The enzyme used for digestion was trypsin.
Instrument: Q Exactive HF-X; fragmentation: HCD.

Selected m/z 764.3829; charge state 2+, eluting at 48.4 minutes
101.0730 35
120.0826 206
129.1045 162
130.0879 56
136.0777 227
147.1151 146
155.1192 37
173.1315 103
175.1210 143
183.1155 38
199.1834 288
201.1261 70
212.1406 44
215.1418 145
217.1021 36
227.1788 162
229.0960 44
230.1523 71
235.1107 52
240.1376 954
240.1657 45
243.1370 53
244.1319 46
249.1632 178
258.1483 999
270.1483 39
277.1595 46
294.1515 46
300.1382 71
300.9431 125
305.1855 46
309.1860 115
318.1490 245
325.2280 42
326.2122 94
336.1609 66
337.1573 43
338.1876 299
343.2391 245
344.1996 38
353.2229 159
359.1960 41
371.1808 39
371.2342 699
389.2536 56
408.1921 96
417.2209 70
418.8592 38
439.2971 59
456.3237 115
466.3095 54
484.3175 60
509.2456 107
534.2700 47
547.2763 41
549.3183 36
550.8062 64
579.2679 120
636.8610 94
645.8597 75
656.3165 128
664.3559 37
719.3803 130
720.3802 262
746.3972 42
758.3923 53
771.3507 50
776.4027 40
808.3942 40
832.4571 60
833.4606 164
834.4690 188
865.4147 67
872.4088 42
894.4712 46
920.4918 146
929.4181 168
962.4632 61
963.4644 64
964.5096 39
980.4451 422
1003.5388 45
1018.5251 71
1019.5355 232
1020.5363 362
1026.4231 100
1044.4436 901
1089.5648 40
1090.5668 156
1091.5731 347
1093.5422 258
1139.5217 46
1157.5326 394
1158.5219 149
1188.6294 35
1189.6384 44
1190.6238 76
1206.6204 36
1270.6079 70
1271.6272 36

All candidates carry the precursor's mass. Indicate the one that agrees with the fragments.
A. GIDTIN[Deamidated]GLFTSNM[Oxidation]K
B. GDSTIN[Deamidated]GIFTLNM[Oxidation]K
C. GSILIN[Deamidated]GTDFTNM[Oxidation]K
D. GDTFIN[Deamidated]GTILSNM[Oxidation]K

C, that is, GSILIN[Deamidated]GTDFTNM[Oxidation]K. b and y ions matched to peaks: 3 for A, 3 for B, 13 for C and 3 for D.

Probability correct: 99%
Assigned peaks: imm. F 120.0826, y1-H2O 129.1045, y1-NH3 130.0879, y1 147.1151, int. SI-CO 173.1315, int. SI-H2O 183.1155, int. IL-CO 199.1834, int. SI 201.1261, int. IL 227.1788, a3 230.1523, b3-H2O 240.1376, b3 258.1483, y2 294.1515, a4 343.2391, y3-CH4SO 344.1996, b4-H2O 353.2229, b4 371.2342, y3 408.1921, a5 456.3237, b5-H2O 466.3095, b5 484.3175, y4 509.2456, y10++ 579.2679, y5 656.3165, y6 771.3507, y7-CH4SO 808.3942, y8-CH4SO 865.4147, y8 929.4181, y9-CH4SO 980.4451, y9-H2O 1026.4231, y9 1044.4436, y10-H2O 1139.5217, y10 1157.5326, y11-CH4SO 1206.6204, y11 1270.6079